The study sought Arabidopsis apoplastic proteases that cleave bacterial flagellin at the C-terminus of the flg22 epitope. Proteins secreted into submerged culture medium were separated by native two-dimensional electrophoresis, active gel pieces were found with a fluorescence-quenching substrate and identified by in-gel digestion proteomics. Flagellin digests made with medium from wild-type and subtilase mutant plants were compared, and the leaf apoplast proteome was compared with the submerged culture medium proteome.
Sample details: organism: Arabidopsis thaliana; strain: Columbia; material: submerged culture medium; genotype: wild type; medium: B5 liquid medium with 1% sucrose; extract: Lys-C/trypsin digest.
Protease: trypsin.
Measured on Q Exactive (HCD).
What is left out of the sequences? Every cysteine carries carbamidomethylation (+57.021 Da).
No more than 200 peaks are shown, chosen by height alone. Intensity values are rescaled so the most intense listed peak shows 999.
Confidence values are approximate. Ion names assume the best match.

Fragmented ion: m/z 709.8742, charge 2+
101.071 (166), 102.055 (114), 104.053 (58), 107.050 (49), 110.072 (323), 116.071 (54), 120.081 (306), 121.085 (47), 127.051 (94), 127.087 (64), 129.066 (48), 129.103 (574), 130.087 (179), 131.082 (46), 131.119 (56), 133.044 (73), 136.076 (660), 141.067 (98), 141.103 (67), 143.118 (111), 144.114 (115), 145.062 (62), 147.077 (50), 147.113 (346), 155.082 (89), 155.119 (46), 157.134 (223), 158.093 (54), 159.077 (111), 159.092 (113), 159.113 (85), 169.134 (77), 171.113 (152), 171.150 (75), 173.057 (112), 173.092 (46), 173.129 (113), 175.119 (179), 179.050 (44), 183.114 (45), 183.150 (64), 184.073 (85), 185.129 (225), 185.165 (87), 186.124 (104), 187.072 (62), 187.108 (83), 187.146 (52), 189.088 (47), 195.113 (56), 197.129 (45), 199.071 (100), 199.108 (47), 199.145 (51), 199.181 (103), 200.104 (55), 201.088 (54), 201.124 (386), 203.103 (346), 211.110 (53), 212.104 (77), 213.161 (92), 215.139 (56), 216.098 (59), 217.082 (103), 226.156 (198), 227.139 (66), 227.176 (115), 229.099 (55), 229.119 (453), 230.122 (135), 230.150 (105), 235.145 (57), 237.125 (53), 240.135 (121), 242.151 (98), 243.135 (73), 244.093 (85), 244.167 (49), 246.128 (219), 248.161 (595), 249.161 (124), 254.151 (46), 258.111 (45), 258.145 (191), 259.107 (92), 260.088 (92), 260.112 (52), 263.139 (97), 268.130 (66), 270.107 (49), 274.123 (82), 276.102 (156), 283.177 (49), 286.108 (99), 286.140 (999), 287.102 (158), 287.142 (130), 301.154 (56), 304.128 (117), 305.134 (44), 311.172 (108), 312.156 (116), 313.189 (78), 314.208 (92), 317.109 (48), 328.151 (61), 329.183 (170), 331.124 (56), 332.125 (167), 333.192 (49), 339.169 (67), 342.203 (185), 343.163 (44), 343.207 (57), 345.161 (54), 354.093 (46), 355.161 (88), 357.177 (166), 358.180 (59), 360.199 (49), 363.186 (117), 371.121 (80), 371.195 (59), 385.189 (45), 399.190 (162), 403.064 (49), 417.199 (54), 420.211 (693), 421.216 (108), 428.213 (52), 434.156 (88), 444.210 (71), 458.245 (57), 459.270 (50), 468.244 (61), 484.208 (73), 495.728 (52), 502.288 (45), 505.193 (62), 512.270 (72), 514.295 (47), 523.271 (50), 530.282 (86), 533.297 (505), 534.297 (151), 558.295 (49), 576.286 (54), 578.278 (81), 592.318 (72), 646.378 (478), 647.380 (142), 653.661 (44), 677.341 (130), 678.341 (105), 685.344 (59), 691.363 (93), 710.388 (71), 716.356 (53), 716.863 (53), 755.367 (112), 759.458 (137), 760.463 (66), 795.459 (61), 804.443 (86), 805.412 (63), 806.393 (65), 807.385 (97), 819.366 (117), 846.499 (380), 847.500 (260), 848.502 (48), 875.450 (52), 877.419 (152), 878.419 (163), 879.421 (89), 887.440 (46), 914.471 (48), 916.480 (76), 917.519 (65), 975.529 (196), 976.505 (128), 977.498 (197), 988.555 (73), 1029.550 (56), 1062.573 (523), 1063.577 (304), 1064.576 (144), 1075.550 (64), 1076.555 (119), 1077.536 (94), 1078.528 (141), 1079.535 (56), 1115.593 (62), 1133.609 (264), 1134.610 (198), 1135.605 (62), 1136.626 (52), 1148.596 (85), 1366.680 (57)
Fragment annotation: 102.055 -> E immonium | 129.103 -> y(1)-18 | 130.087 -> y(1)-17 | 145.062 -> a(2) | 147.113 -> y(1) | 173.057 -> b(2) | 230.150 -> y(2)-18 | 248.161 -> y(2) | 258.145 -> a(3) | 268.130 -> b(3)-18 | 286.140 -> b(3) | 287.142 -> b(3) M+1 | 314.208 -> internal SIL | 329.183 -> a(4) | 339.169 -> b(4)-18 | 357.177 -> b(4) | 358.180 -> b(4) M+1 | 363.186 -> y(3) | 417.199 -> internal SESI | 420.211 -> y(4) | 421.216 -> y(4) M+1 | 444.210 -> b(5) | 523.271 -> y(10)-17^2 | 533.297 -> y(5) | 534.297 -> y(5) M+1 | 558.295 -> y(11)-18^2 | 646.378 -> y(6) | 647.380 -> y(6) M+1 | 755.367 -> b(8)-18 | 759.458 -> y(7) | 760.463 -> y(7) M+1 | 846.499 -> y(8) | 847.500 -> y(8) M+1 | 848.502 -> y(8) M+2 | 975.529 -> y(9) | 1062.573 -> y(10) | 1063.577 -> y(10) M+1 | 1064.576 -> y(10) M+2 | 1115.593 -> y(11)-18 | 1133.609 -> y(11) | 1134.610 -> y(11) M+1 | 1135.605 -> y(11) M+2
Top hit: GDLASESILLGDTK (confident, 99%)
Modifications: none
Elemental formula: C60H103N15O24
Error: +2.7 ppm
Bonds covered: 12 of 13
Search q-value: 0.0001
Neutral mass: 1417.734 Da
Residues the ladder does not order: G1-D2
Likely co-fragmented peptide: VEIVVAETGWASR (2+), giving 175.119 -> y(1) | 229.119 -> b(2) | 333.192 -> y(3) | 342.203 -> b(3) | 576.286 -> y(5) | 677.341 -> y(6) | 877.419 -> y(8) | 1075.550 -> y(10)